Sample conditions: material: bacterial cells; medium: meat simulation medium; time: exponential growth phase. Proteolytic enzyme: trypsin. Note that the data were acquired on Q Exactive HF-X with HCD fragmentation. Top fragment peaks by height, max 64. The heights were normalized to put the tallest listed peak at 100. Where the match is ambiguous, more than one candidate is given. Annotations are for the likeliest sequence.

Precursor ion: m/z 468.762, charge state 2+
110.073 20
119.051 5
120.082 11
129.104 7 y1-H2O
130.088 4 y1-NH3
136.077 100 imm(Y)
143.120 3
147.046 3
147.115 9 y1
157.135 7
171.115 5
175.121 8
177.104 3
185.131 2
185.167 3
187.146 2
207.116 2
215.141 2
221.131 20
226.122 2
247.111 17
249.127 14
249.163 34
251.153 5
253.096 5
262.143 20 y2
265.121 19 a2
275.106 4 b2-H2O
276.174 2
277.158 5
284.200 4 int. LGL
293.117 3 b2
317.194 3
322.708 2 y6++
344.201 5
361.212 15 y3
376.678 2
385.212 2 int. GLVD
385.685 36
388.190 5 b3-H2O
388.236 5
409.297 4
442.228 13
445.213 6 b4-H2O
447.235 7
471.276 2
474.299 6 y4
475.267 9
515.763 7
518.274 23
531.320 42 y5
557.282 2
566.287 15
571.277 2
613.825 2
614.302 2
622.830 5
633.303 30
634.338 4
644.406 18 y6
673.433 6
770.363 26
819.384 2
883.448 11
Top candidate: EYLGLVDK
Certainty: 0.99
Mods: none
Monoisotopic mass: 935.4964 Da
Share of listed intensity explained: 40%
Bonds covered: 6 of 7
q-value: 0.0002
Order not shown by the fragments: E1-Y2
Apparently also in the isolation window: GIHSFYNLSAAAR (3+, m/z 469.58): b2 171.115, y1 175.121, y3 317.194, y4 388.236, y5 475.267, b7 819.384